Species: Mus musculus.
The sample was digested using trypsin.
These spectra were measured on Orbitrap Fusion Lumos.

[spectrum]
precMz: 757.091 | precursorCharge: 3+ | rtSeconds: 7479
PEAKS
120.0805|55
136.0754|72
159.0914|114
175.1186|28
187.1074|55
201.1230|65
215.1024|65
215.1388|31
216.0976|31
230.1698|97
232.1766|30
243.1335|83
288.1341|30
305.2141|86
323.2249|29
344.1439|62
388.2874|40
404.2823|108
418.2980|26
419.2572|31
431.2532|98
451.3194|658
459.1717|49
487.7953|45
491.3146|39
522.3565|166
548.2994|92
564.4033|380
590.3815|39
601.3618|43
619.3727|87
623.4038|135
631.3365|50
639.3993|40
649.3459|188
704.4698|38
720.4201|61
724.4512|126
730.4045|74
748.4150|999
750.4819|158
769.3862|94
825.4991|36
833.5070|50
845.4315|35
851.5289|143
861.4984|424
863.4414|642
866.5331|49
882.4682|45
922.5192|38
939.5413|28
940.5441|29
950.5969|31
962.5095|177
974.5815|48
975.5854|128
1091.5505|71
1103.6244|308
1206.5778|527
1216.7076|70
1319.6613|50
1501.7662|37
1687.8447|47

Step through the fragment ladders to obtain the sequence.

The precursor at m/z 757.091 with charge 3+ has a neutral mass of 2268.251 Da.

In the y series, reading runs from the C-terminus and begins at water plus a proton (19.018):
y1 451.3194: +432.3016 = K(+304.21)
y2 564.4033: +113.0839 = L/I
y3 750.4819: +186.0786 = W
y4 851.5289: +101.0470 = T
y5 950.5969: +99.0680 = V
Intact peptide (MH+) less the final y ion: 1318.66 = residues left unassigned

With a proton (1.007) as the starting point, the b ladder from the N-terminus reads:
b1 419.2572: +418.2499 = N with the terminal +304.21
b2 548.2994: +129.0422 = E
b3 649.3459: +101.0465 = T
b4 748.4150: +99.0691 = V
b5 863.4414: +115.0264 = D
b6 962.5095: +99.0681 = V
b7 1091.5505: +129.0410 = E
b8 1206.5778: +115.0273 = D
b9 1319.6613: +113.0835 = L/I

Calculated mass 2268.250 Da; matched peptide (+304.21)-NETVDVEDIVTWLK(+304.21). Caveat: nothing in these steps tells L from I.

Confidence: almost certain
Peak annotations:
b4	748.4150
y1	451.3194
b5	863.4414
b8	1206.5778
y2	564.4033
b3	649.3459
b6	962.5095
y3	750.4819
y4	851.5289
Imm-W	159.0914
b2	548.2994
tag ion	305.2141
b4-H2O	730.4045
b7	1091.5505
internal VD	215.1024
internal TV	201.1230
internal DVE	344.1439
a4	720.4201
internal VD-CO	187.1074
b3-H2O	631.3365
b9	1319.6613
internal DVED	459.1717
b12-H2O	1687.8447
b11-H2O	1501.7662
b5-H2O	845.4315
y5	950.5969
b1	419.2572
internal TW	288.1341
Apparently also in the isolation window: (+304.21)-VSQEILELLNTTTAK(+304.21), 3+, precursor 756.78. Ions: b2 491.3146, y2 522.3565, b3 619.3727, y3 623.4038, y4 724.4512, y5 825.4991, b5 861.4984, y6 939.5413, b6 974.5815, b7 1103.6244, b8 1216.7076